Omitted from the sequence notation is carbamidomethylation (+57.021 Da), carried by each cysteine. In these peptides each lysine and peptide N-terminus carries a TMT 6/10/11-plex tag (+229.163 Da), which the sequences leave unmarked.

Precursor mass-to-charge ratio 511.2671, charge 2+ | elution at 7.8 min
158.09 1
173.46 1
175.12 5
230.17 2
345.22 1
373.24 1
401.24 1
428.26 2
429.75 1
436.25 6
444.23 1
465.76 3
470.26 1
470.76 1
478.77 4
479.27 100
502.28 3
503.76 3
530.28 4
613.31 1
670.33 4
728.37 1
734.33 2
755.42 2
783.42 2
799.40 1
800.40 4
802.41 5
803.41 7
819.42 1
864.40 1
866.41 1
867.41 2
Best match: GNEM(+15.99)GLR, probability 0.90
Elemental formula: C38[13C]4H73N12[15N]O14S
Theoretical neutral mass: 1020.5225 Da
Precursor mass error: -2.8 ppm
Intensity explained: 73%
Cleavages seen: 5 of 6
Source protein: Fumarylacetoacetase (CTHT_0044780, G0S971)
Measured neutral mass: 1020.520 Da
Residues whose order the peaks leave open: G1-N2
Matched peaks: 175.12 -> y1+, 345.22 -> y3+, 401.24 -> b2+, 530.28 -> b3+, 734.33 -> b5+, 158.09 -> y1-NH3+, 428.26 -> y4-CH4SO+, 613.31 -> b4-CH4SO+, 670.33 -> b5-CH4SO+, 783.42 -> b6-CH4SO+, 373.24 -> a2+, 502.28 -> a3+, 479.27 -> prec-CH4SO++, 230.17 -> whole tag

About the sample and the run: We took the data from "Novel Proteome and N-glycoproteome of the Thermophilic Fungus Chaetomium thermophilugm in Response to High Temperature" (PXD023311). Taxon: Thermochaetoides thermophila. Sample details: strain: CGMCC 3.17990; material: mycelium; medium: CCM medium; time: 3 days growth; temperature: 30, 50 and 55 °C mixed in one TMT set; fraction: 7. Protease used: trypsin. MS instrument: Q Exactive Plus | fragmentation: HCD.